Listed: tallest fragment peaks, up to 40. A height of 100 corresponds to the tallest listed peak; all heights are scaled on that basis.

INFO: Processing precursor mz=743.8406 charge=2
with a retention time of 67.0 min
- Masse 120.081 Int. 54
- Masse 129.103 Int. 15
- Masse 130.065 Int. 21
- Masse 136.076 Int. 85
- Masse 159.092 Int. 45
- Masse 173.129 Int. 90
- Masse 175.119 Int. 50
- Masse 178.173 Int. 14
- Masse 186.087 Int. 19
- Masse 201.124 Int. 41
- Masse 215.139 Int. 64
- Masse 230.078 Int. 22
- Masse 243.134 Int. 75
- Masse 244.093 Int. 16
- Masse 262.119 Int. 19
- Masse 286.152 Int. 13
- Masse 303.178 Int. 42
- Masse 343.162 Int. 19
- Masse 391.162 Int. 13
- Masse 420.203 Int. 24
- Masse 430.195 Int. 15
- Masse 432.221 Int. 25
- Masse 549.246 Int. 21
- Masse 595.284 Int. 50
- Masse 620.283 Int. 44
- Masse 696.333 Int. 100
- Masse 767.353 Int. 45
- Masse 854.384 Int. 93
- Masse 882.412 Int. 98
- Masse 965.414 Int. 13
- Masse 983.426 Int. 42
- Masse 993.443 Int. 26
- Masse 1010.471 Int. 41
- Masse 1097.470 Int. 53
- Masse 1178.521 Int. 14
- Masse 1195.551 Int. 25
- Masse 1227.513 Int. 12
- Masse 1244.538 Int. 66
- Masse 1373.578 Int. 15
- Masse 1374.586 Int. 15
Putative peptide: IQ[Deamidated]FNESFAEMNR
ID confidence: 0.98
Not ruled out: -
Mods: deamidation on Q2
Monoisotopic mass: 1485.6558 Da
Error: +7.3 ppm
Share of listed intensity explained: 47%
Bonds covered: 10 of 11
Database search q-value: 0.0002
Taxon: Mus musculus
Labelled peaks:
- y7, 854.384
- b2, 243.134
- y10, 1244.538
- a2, 215.139
- immonium F, 120.081
- y9, 1097.470
- y1, 175.119
- y6, 767.353
- y5, 620.283
- y8, 983.426
- y3, 420.203
- y4, 549.246
- int. FN, 262.119
- int. NE, 244.093
- y11 isotope, 1374.586
- y11, 1373.578
- int. Q[Deamidated]FN, 391.162
- y8-H2O, 965.414
- y10-NH3, 1227.513

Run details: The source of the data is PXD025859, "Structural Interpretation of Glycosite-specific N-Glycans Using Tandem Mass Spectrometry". The sample: organism: Mus musculus; material: brain; treatment: sialidase. Protease: trypsin. Precursors were fragmented using HCD; instrument: Orbitrap Fusion Lumos.